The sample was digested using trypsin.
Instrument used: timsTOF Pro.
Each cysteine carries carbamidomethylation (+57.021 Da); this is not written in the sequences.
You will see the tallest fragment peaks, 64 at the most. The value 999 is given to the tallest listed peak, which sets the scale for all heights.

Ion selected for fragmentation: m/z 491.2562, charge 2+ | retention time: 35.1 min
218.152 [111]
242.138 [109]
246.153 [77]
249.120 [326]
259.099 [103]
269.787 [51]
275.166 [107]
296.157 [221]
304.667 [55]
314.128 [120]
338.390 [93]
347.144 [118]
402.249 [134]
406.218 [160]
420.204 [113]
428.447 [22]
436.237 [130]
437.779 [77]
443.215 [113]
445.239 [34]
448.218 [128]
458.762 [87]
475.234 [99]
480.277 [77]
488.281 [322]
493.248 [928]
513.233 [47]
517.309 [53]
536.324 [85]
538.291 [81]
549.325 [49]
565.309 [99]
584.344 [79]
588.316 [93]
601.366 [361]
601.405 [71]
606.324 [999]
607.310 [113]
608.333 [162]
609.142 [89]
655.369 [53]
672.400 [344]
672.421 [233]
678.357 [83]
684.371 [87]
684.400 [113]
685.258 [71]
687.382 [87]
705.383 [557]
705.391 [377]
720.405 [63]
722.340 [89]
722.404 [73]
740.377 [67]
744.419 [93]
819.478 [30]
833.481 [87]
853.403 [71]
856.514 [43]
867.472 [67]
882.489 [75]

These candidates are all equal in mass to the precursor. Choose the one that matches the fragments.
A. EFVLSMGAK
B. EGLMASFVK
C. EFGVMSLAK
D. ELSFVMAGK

EFVLSMGAK, option A. Matched b and y ions stand at 6 for A, 1 for B, 2 for C and 2 for D.

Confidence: 0.99
What each peak is:
y2: 218.152
a2: 249.120
y3: 275.166
y4: 406.218
y5-H2O: 475.234
y5: 493.248
y6-H2O: 588.316
y6: 606.324
y7-H2O: 687.382
y7: 705.391